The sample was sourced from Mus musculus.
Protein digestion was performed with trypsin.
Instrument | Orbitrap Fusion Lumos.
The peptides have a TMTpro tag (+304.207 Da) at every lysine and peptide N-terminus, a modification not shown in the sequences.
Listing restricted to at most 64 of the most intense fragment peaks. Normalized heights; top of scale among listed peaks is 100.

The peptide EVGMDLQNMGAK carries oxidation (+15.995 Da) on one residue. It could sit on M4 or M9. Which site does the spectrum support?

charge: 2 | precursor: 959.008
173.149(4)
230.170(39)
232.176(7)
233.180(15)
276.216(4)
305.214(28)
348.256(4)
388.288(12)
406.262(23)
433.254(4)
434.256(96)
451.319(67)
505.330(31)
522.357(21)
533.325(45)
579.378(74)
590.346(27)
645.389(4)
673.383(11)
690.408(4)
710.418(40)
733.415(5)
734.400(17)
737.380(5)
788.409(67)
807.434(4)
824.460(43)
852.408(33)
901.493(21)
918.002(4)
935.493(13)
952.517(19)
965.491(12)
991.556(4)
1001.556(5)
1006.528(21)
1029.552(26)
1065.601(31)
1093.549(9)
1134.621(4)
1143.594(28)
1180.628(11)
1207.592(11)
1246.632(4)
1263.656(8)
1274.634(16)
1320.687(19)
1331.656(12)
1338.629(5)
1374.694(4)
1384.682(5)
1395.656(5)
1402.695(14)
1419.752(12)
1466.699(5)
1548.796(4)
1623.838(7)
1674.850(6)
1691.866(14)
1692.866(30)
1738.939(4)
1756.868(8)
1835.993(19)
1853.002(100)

The site is M4: EVGM[Oxidation]DLQNMGAK. The site that agrees with y4 at 710.418, y5 at 824.460 and b5 at 852.408 is M4 and not M9.

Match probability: 0.99
Fragment matches: tag ion (305.214), a1 (406.262), b1 (434.256), y1 (451.319), a2 (505.330), y2 (522.357), b2 (533.325), y3 (579.378), b3 (590.346), b4-CH4SO (673.383), y4 (710.418), b4 (737.380), b5-CH4SO (788.409), y5-NH3 (807.434), y5 (824.460), b5 (852.408), b6-CH4SO (901.493), y6-NH3 (935.493), y6 (952.517), b6 (965.491), b7-CH4SO (1029.552), y7 (1065.601), b7 (1093.549), b8-CH4SO (1143.594), y8 (1180.628), b8 (1207.592), b9-CH4SO (1274.634), y10-CH4SO (1320.687), b10-CH4SO (1331.656), b9 (1338.629), y10 (1384.682), b10 (1395.656), b11-CH4SO (1402.695), y11-CH4SO (1419.752), b11 (1466.699)